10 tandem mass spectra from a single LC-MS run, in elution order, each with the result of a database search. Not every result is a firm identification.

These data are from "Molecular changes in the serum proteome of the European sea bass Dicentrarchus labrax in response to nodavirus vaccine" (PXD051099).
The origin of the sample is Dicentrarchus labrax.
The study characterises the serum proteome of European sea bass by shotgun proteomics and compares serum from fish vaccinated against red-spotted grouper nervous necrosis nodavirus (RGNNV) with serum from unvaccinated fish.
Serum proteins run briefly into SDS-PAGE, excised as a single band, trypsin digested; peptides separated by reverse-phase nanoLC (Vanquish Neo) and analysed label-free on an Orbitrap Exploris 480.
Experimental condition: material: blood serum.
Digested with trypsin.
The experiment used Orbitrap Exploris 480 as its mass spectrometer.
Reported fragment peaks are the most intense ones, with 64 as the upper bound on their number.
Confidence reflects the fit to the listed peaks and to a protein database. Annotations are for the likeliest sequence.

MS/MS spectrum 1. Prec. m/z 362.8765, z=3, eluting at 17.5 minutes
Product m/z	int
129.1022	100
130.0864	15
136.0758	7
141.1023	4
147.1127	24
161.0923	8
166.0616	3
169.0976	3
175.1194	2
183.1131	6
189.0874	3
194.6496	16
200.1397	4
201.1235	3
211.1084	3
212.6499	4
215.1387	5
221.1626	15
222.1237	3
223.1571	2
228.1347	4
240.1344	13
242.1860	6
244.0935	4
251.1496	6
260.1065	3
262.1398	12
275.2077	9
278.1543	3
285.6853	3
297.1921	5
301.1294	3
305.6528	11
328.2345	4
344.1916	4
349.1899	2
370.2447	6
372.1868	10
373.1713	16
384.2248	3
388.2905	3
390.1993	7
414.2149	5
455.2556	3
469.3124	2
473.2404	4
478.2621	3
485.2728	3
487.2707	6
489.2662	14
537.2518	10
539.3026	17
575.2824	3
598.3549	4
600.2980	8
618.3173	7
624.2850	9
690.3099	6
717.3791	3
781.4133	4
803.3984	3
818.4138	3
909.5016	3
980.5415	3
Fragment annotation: 147.1127 (y1 +K); 262.1398 (y2 +D); 390.1993 (y3 +Q); 489.2662 (y4 +V); 717.3791 (y6 +VE); 487.2707 (y8++ +KQ); 242.1860 (b2 +LK); 370.2447 (b3 +Q); 469.3124 (b4 +V); 598.3549 (b5 +E); 129.1022 (y1-H2O); 130.0864 (y1-NH3); 372.1868 (y3-H2O); 373.1713 (y3-NH3); 600.2980 (y5-H2O); 414.2149 (y7-H2O++); 478.2621 (y8-H2O++); 485.2728 (int(KQVE))
Call: LKQVEVQDK (secure, 99%)
Modifications: none
Chemical formula: C47H83N13O16
Mass error: -0.4 ppm
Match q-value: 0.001

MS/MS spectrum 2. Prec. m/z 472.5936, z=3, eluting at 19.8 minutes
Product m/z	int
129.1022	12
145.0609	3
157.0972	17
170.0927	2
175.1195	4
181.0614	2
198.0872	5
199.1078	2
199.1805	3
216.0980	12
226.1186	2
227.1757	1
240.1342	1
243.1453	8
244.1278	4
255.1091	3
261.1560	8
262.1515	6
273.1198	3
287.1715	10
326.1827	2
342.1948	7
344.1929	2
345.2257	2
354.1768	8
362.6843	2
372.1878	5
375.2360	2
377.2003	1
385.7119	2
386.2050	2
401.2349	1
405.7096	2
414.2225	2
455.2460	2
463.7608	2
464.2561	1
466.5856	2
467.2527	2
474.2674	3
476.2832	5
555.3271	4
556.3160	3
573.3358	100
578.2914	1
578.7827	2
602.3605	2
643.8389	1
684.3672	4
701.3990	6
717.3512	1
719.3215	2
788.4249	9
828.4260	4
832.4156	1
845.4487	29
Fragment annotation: 175.1195 (y1 +R); 345.2257 (y3 +LG); 474.2674 (y4 +E); 602.3605 (y5 +K); 401.2349 (y7++ +AQ); 643.8389 (y11++); 578.2914 (y10-H2O++); 578.7827 (y10-NH3++); 466.5856 (precursor-NH3+++)
Call: KIQEDAQKELGR picked at isotope +1 (favoured, 80%); alternatively none of these (outside chance, 20%)

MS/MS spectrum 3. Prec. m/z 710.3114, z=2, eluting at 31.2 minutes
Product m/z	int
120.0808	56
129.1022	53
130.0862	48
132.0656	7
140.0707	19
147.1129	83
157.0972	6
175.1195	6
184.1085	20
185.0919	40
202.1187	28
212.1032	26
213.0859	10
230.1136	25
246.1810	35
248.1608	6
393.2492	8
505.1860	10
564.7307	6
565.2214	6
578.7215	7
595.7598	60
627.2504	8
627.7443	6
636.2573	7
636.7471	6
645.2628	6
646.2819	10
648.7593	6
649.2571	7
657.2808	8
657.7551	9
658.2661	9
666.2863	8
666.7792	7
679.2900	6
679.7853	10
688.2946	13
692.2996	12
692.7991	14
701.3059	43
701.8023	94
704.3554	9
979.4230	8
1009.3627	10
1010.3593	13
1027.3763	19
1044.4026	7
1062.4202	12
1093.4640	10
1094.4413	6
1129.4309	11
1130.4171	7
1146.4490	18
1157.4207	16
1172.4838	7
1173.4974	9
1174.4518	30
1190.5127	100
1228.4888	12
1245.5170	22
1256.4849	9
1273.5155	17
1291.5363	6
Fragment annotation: 147.1129 (y1 +K); 246.1810 (y2 +V); 393.2492 (y3 +F); 979.4230 (y8); 1093.4640 (y9 +N); 1190.5127 (y10 +P); 595.7598 (y10++); 646.2819 (y11++ +T); 230.1136 (b2 +QT); 1027.3763 (b9); 1174.4518 (b10 +F); 1273.5155 (b11 +V); 129.1022 (y1-H2O); 130.0862 (y1-NH3); 212.1032 (b2-H2O); 213.0859 (b2-NH3); 1009.3627 (b9-H2O); 1010.3593 (b9-NH3); 1157.4207 (b10-NH3); 1256.4849 (b11-NH3); 202.1187 (a2); 1146.4490 (a10); 1245.5170 (a11); 701.3059 (precursor-H2O++); 701.8023 (precursor-NH3++); 120.0808 (Imm-F)
Call: QTPNC(+57.02)DTTSFVK, carrying a sodium ion in place of a proton (+21.982 Da) at an undetermined site (probable, 90%)

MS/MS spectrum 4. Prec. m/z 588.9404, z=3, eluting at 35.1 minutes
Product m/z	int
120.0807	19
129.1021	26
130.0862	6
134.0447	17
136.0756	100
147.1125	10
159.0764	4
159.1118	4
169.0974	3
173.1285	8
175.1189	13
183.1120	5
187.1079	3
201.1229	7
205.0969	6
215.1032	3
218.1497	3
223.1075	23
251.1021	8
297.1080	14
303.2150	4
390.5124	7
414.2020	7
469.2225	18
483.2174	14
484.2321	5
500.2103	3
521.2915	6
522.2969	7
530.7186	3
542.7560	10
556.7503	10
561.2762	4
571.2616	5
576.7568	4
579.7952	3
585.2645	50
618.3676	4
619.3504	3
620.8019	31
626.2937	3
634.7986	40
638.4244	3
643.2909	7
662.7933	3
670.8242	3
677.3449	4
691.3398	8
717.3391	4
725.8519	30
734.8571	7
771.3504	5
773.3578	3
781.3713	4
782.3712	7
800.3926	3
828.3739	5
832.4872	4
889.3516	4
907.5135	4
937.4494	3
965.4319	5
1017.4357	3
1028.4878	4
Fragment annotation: 134.0447 (y1 +D); 297.1080 (y2 +Y); 469.2225 (y8++); 643.2909 (b5); 771.3504 (b6 +Q); 828.3739 (b7 +G); 965.4319 (b8 +H); 483.2174 (b8++); 556.7503 (b9++ +F); 585.2645 (b10++ +G); 634.7986 (b11++ +V); 691.3398 (b12++ +I); 734.8571 (b13++ +S); 782.3712 (y7-H2O); 576.7568 (b10-NH3++); 725.8519 (b13-H2O++); 173.1285 (int(IS-CO)); 183.1120 (int(IS-H2O)); 201.1229 (int(IS)); 205.0969 (int(FG)); 223.1075 (int(SY-CO)); 251.1021 (int(SY)); 120.0807 (Imm-F); 136.0756 (Imm-Y)
Call: GREYHQGHFGVISYD (secure, 99%)
Modifications: none
Chemical formula: C79H109N23O24
Mass error: -1.3 ppm
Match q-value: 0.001

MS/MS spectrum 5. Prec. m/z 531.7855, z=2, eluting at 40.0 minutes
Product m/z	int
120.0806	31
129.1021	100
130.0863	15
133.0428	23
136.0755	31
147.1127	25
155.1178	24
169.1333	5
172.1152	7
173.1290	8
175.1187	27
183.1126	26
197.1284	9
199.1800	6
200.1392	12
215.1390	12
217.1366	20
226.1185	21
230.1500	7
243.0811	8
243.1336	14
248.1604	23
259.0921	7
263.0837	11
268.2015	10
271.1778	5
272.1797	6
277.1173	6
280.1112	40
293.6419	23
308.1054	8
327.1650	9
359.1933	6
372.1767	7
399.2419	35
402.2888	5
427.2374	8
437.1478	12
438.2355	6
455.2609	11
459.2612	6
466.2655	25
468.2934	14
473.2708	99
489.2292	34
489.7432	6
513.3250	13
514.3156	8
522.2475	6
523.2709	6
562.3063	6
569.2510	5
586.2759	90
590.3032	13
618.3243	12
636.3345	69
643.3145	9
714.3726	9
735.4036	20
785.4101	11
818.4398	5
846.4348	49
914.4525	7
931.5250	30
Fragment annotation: 147.1127 (y1 +K); 248.1604 (y2 +T); 473.2708 (y4 +PQ); 636.3345 (y5 +Y); 735.4036 (y6 +V); 818.4398 (y7 +T(-18.01)); 931.5250 (y8 +L); 466.2655 (y8++); 427.2374 (b4); 590.3032 (b5 +Y); 129.1021 (y1-H2O); 130.0863 (y1-NH3); 230.1500 (y2-H2O); 359.1933 (y3-NH3); 455.2609 (y4-H2O); 618.3243 (y5-H2O); 217.1366 (a2); 399.2419 (a4); 562.3063 (a5); 523.2709 (precursor-NH3++); 327.1650 (int(PQT)); 459.2612 (int(LT(-18.01)VY)); 136.0755 (Imm-Y)
Call: MLT(-18.01)VYPQTK (probable, 90%)
Modifications: dehydration on T3
Chemical formula: C49H79N11O13S
Mass error: -1.4 ppm
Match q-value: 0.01

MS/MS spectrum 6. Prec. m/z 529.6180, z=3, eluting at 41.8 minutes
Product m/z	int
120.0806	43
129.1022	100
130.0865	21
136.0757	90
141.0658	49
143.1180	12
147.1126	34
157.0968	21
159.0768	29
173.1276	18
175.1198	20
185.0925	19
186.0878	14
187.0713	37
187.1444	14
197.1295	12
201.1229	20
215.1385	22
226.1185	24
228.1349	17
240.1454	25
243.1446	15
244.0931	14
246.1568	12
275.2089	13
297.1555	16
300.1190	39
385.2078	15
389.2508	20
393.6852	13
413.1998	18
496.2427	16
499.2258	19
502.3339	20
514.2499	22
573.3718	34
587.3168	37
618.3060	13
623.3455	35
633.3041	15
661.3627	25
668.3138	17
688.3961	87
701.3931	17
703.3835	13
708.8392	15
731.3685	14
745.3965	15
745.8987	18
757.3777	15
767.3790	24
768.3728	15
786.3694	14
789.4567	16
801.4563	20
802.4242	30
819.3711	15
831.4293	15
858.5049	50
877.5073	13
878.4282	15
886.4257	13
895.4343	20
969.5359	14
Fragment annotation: 147.1126 (y1 +K); 275.2089 (y2 +K); 389.2508 (y3 +N); 502.3339 (y4 +L); 573.3718 (y5 +A); 688.3961 (y6 +D); 858.5049 (y8 +GL); 745.3965 (y14++); 185.0925 (b2 +PS); 300.1190 (b3 +D); 413.1998 (b4 +L); 514.2499 (b5 +T); 786.3694 (b8 +SQG); 129.1022 (y1-H2O); 130.0865 (y1-NH3); 969.5359 (y9-NH3); 496.2427 (b5-H2O); 157.0968 (a2); 385.2078 (a4); 745.8987 (y14++ isotope)
Call: PSDLTSQGLDALNKK (secure, 99%)
Modifications: none
Chemical formula: C67H115N19O25
Mass error: +0.6 ppm
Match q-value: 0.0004

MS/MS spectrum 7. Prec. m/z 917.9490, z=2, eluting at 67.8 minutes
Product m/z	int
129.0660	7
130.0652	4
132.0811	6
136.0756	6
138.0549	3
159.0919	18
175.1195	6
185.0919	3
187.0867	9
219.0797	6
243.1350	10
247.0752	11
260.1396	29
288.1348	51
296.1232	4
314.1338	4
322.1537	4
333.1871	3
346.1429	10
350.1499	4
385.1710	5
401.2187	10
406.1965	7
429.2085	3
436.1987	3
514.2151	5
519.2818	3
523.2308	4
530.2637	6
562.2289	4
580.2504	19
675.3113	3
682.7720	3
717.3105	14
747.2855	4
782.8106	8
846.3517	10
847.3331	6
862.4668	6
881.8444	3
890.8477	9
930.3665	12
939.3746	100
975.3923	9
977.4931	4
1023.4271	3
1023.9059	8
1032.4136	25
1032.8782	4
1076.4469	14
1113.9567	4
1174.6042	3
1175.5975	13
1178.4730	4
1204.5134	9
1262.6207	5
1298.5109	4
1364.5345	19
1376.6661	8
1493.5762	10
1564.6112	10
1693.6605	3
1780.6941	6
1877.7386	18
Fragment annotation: 175.1195 (y1 +R); 333.1871 (y3 +TG); 519.2818 (y5 +SV); 862.4668 (y8 +TEI); 977.4931 (y9 +N(+0.98)); 1175.5975 (y11 +PT); 1262.6207 (y12 +S); 1376.6661 (y13 +N); 247.0752 (b2 +DM); 346.1429 (b3 +V); 219.0797 (a2)
Call: DMVLNSPTN(+0.98)TEISVTGR (probable, 90%)
Modifications: deamidation on N9
Chemical formula: C75H127N21O30S
Mass error: +3.1 ppm
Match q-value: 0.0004

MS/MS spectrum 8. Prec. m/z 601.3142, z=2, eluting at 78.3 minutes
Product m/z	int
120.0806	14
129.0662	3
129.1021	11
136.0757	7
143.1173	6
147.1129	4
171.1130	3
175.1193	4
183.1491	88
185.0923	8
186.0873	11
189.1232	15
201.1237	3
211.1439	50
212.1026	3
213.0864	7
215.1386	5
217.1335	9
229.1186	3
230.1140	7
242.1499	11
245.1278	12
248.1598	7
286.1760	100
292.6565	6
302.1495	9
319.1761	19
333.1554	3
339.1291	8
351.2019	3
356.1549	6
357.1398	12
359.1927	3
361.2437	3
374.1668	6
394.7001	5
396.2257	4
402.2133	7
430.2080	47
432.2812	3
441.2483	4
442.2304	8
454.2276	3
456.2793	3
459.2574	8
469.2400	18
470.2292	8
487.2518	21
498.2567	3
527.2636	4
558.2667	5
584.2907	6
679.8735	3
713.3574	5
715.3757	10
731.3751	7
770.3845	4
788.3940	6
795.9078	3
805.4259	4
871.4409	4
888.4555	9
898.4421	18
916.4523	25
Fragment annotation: 189.1232 (y2 +IG); 286.1760 (y3 +P); 715.3757 (y7); 230.1140 (b2 +QT); 374.1668 (b4 +SG); 487.2518 (b5 +L); 731.3751 (b7 +PF); 788.3940 (b8 +G); 916.4523 (b9 +Q); 171.1130 (y2-H2O); 396.2257 (y4-H2O); 454.2276 (y5-NH3); 212.1026 (b2-H2O); 213.0864 (b2-NH3); 356.1549 (b4-H2O); 357.1398 (b4-NH3); 469.2400 (b5-H2O); 470.2292 (b5-NH3); 713.3574 (b7-H2O); 770.3845 (b8-H2O); 898.4421 (b9-H2O); 459.2574 (a5); 888.4555 (a9); 183.1491 (int(LP-CO)); 186.0873 (int(GQ)); 211.1439 (int(LP)); 217.1335 (int(PF-CO)); 245.1278 (int(PF)); 302.1495 (int(PFG)); 333.1554 (int(FGQ)); 359.1927 (int(TSGL)); 430.2080 (int(PFGQ)); 527.2636 (int(PFGQP)); 120.0806 (Imm-F)
Call: QTSGLPFGQPIG (secure, 99%)
Modifications: none
Chemical formula: C54H84N14O17
Mass error: -0.0 ppm
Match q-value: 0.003

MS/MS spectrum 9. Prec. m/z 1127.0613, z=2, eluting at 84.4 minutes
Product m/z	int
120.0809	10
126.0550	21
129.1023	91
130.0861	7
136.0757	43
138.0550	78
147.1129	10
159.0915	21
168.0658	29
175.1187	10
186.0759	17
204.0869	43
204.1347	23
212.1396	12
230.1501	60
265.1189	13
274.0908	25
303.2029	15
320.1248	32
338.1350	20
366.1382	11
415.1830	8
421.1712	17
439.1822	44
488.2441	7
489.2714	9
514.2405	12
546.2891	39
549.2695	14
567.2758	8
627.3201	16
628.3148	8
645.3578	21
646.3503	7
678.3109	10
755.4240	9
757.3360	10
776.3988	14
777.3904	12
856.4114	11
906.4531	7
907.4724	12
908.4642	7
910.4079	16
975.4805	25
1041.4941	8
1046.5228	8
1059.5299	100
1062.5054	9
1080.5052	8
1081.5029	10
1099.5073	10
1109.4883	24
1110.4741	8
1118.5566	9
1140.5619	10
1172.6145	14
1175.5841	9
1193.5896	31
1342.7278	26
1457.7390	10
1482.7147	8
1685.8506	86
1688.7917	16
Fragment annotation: 147.1129 (y1 +K); 204.1347 (y2 +G); 303.2029 (y3 +V); 489.2714 (y5 +GE); 546.2891 (y6 +G); 645.3578 (y7 +V); 776.3988 (y8 +M); 1059.5299 (y10 +PW); 1172.6145 (y11 +L); 1342.7278 (y13 +GL); 1457.7390 (y14 +D); 1685.8506 (y16 +PM); 907.4724 (y17++ +K); 338.1350 (b3 +SSY); 439.1822 (b4 +T); 567.2758 (b5 +K); 910.4079 (b8 +PMD); 1080.5052 (b10 +GL); 1193.5896 (b11 +L); 129.1023 (y1-H2O); 130.0861 (y1-NH3); 320.1248 (b3-H2O); 421.1712 (b4-H2O); 549.2695 (b5-H2O); 1175.5841 (b11-H2O); 212.1396 (int(TK-H2O)); 230.1501 (int(TK)); 265.1189 (int(YT)); 415.1830 (int(PWM)); 627.3201 (int(PMDGLL)); 136.0757 (Imm-Y); 159.0915 (Imm-W); 1081.5029 (b10 isotope)
Call: SSYTKPMDGLLPWMVGGEVGK picked at isotope +1 (secure, 99%)
Modifications: none
Chemical formula: C101H158N24O30S2
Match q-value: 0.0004

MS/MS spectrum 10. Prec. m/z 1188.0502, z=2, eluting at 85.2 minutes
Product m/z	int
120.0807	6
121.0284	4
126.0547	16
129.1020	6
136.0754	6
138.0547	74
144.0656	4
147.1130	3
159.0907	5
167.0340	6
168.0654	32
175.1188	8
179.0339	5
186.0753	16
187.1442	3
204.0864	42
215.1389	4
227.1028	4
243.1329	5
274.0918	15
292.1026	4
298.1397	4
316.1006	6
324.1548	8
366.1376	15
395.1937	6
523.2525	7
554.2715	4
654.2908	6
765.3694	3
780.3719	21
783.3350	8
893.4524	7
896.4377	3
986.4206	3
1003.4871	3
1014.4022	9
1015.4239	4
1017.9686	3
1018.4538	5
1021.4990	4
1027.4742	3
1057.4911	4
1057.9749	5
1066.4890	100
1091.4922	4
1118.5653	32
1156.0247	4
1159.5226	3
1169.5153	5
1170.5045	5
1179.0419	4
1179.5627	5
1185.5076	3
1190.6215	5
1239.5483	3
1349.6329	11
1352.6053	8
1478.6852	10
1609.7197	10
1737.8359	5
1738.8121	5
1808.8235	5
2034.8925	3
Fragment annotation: 175.1188 (y1 +R); 554.2715 (y4 +MFT); 780.3719 (y6 +PE); 893.4524 (y7 +L); 1021.4990 (y9 +GA); 1118.5653 (y10 +P); 1349.6329 (y12 +C(+57.02)A); 1478.6852 (y13 +E); 1609.7197 (y14 +M); 1808.8235 (y16 +AQ); 2034.8925 (y18 +PE); 1017.9686 (y18++); 1066.4890 (y19++ +P); 243.1329 (b2 +LE); 765.3694 (b7); 1185.5076 (b10 +MEC(+57.02)); 1003.4871 (y9-H2O); 1057.4911 (y19-H2O++); 1057.9749 (y19-NH3++); 215.1389 (a2); 1179.0419 (precursor-NH3++); 298.1397 (int(PEA)); 324.1548 (int(EPP)); 395.1937 (int(PPEA)); 523.2525 (int(PPEAQ)); 654.2908 (int(PPEAQM)); 120.0807 (Imm-F)
Call: LEPPEAQMEC(+57.02)APGALPEMFTR picked at isotope +1 (secure, 99%)
Modifications: carbamidomethylation on C10
Chemical formula: C102H160N26O33S3
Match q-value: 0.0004